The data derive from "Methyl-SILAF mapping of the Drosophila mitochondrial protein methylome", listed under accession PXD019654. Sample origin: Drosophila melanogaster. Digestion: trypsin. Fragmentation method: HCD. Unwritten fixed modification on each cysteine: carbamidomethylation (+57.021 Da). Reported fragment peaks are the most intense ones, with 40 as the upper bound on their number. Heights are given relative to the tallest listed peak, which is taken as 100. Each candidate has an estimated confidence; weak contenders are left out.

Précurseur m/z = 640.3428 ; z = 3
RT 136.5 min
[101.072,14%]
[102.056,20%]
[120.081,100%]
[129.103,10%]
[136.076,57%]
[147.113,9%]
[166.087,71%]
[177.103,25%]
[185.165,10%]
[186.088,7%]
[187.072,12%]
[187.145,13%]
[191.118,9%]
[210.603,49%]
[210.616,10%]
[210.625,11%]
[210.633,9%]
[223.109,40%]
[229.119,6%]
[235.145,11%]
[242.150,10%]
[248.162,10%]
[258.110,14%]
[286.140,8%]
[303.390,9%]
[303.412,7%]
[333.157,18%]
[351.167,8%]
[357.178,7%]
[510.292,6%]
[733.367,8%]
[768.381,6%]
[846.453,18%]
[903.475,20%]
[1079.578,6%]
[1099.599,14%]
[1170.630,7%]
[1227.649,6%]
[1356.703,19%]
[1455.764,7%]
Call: VYGLHYIGPVAGEVIQGF
ID confidence: 0.99
Modifications: none
Formula: C92H135N21O24
Monoisotopic mass: 1917.9989 Da
Mass error: +4.0 ppm
Share of listed intensity explained: 72%
Bonds covered: 11 of 17
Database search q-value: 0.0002
From protein: Thioredoxin reductase 1, mitochondrial (Trxr1, P91938)
Protein positions: 532-549
Measured neutral mass: 1918.007 Da
Order not shown by the fragments: V1-Y6, P9-V10
Identified fragments: 101.072 is imm(Q), 102.056 is imm(E), 120.081 is imm(F), 136.076 is imm(Y), 166.087 is y1, 186.088 is int QG, 187.072 is int GE, 223.109 is y2, 229.119 is int EV, 235.145 is a2, 242.150 is int IQ, 258.110 is int AGE, 286.140 is int GEV, 333.157 is y3-H2O, 351.167 is y3, 357.178 is int VAGE, 733.367 is b6, 846.453 is b7, 903.475 is b8, 1099.599 is b10, 1170.630 is b11, 1227.649 is b12, 1356.703 is b13, 1455.764 is b14